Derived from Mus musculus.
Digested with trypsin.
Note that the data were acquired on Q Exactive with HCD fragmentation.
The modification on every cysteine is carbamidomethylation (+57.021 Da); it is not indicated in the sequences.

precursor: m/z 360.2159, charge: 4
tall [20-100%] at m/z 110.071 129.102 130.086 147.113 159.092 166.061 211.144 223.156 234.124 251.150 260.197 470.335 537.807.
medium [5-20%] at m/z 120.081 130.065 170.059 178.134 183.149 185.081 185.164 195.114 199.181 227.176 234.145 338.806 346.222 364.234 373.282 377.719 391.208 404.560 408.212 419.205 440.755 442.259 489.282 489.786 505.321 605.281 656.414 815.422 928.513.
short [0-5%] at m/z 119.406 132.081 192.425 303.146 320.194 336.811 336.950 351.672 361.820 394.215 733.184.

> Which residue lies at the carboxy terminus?
Residue: lysine (K).

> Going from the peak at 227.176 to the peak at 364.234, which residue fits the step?
The gap equals 137.058 and corresponds to histidine (H), which has a residue mass of 137.059.

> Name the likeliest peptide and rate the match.
LLHPPSHWPLIK
P(correct): 99%
Lower-ranked matches: none found

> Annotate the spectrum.
110.071 = Imm-H | 129.102 = y1-H2O | 130.086 = y1-NH3 | 147.113 = y1 | 159.092 = Imm-W | 183.149 = int PL-CO | 195.114 = int PP | 199.181 = a2 | 211.144 = int PL | 223.156 = int LH-CO | 227.176 = b2 | 251.150 = int LH | 260.197 = y2 | 320.194 = y5-NH3²⁺ | 346.222 = b3-H2O | 364.234 = b3 | 373.282 = y3 | 404.560 = y10³⁺ | 419.205 = int HPPS | 440.755 = y7²⁺ | 442.259 = y11³⁺ | 470.335 = y4 | 489.282 = y8²⁺ | 489.786 = y8²⁺ isotope | 537.807 = y9²⁺ | 605.281 = int PPSHW | 656.414 = y5